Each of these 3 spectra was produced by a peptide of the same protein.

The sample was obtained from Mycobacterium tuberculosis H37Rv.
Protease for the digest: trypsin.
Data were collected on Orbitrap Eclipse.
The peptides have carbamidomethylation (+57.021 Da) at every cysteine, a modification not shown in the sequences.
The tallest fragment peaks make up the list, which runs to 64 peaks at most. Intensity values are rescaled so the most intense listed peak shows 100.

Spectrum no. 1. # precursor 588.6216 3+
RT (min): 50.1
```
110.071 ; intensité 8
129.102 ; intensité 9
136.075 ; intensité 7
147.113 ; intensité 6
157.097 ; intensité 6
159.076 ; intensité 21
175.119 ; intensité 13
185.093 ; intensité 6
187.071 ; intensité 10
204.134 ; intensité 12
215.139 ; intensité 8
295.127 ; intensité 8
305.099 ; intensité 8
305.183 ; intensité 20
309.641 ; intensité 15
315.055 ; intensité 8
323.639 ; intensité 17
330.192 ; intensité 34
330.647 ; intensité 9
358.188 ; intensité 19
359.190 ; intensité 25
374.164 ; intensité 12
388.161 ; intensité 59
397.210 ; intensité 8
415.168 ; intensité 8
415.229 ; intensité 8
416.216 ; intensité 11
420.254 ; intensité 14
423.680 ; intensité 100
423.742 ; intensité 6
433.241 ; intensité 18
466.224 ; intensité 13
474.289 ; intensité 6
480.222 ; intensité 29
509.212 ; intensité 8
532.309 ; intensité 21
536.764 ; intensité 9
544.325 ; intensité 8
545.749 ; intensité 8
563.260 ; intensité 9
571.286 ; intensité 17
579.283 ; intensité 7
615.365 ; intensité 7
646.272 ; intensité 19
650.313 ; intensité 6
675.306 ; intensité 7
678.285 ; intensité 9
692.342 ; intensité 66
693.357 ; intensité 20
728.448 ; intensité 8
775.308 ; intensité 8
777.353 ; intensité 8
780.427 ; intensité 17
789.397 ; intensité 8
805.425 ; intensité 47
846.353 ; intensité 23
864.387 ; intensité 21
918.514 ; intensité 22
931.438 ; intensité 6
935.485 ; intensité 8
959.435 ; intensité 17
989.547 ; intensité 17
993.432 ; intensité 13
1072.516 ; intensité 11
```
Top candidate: DAAHNHEALLCVQTGK
Confidence in the match: 0.99
Ions assigned: 147.113 y1; 204.134 y2; 305.183 y3; 433.241 y4; 532.309 y5; 692.342 y6; 805.425 y7; 918.514 y8; 989.547 y9; 789.397 y14^2; 187.071 b2; 509.212 b5; 646.272 b6; 323.639 b6^2; 775.308 b7; 388.161 b7^2; 846.353 b8; 423.680 b8^2; 959.435 b9; 480.222 b9^2; 1072.516 b10; 536.764 b10^2; 129.102 y1-18; 415.229 y4-18; 416.216 y4-17; 675.306 y6-17; 415.168 b8-17^2; 159.076 a2; 931.438 a9; 110.071 immonium H

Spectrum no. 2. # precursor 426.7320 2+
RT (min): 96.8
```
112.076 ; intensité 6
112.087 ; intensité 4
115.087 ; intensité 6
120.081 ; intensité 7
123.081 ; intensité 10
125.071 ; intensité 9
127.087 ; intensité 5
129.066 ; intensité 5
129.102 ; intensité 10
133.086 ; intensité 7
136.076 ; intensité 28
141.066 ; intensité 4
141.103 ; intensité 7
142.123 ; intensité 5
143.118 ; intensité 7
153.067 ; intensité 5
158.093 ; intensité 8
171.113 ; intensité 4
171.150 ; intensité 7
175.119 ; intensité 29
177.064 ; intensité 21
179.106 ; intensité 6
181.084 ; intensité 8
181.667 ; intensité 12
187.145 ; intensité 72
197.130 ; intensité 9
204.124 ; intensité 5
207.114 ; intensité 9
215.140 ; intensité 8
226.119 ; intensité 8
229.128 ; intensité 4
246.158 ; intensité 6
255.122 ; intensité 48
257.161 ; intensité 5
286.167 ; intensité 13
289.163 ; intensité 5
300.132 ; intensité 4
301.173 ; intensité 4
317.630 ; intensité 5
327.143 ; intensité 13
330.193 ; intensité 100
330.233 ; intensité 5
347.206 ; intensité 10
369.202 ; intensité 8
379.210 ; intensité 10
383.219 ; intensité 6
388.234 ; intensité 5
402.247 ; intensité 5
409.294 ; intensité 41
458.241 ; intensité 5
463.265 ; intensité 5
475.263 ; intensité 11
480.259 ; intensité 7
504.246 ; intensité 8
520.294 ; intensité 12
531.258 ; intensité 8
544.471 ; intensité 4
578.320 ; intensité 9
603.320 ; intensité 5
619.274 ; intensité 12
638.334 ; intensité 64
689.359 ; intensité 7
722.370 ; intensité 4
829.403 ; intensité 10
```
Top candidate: TIYQTAR
Confidence in the match: 0.99
Ions assigned: 175.119 y1; 246.158 y2; 347.206 y3; 475.263 y4; 638.334 y5; 215.140 b2; 158.093 y1-17; 229.128 y2-17; 458.241 y4-17; 197.130 b2-18; 187.145 a2; 112.087 immonium R-17; 136.076 immonium Y

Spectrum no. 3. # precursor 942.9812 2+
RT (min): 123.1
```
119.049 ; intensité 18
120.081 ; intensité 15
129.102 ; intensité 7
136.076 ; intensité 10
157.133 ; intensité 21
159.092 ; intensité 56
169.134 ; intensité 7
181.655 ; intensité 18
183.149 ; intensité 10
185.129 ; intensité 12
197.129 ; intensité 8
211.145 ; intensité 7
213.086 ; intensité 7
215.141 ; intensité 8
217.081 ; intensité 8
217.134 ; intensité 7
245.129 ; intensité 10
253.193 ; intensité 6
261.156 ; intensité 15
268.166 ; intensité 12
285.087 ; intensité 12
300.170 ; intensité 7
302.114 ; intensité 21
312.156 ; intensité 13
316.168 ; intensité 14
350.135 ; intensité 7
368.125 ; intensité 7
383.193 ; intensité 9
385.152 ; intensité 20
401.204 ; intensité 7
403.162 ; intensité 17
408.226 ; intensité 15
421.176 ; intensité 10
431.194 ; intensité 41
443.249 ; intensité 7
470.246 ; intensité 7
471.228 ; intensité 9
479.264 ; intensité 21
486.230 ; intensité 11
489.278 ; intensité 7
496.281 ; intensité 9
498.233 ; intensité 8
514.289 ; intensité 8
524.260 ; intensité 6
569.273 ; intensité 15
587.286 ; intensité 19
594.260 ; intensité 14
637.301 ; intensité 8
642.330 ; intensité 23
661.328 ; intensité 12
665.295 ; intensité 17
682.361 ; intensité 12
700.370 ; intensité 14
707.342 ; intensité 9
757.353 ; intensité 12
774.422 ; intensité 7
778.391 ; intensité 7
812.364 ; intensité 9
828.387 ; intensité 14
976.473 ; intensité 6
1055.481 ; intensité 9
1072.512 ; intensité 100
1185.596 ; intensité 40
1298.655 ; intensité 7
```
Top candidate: ALWDTILPFADYAFNK
Confidence in the match: 0.99
Ions assigned: 261.156 y2; 408.226 y3; 479.264 y4; 642.330 y5; 757.353 y6; 828.387 y7; 1072.512 y9; 1185.596 y10; 185.129 b2; 486.230 b4; 587.286 b5; 700.370 b6; 129.102 y1-18; 1055.481 y9-17; 569.273 b5-18; 682.361 b6-18; 157.133 a2; 183.149 int LP-28; 197.129 int TI-18; 211.145 int LP; 215.141 int TI; 217.081 int DT; 217.134 int PF-28; 245.129 int PF; 300.170 int LW; 302.114 int WD; 316.168 int PFA; 350.135 int ADY; 385.152 int WDT-18; 403.162 int WDT; 421.176 int ADYA; 431.194 int PFAD; 443.249 int DTIL; 594.260 int PFADY; 665.295 int PFADYA; 120.081 immonium F; 136.076 immonium Y; 159.092 immonium W

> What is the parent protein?
DNA polymerase III subunit alpha (dnaE1, P9WNT7).

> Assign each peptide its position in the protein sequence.
DAAHNHEALLCVQTGK (233-248), TIYQTAR (525-531), ALWDTILPFADYAFNK (770-785).

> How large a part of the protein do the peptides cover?
In residues: 39 of 1184, or 3%.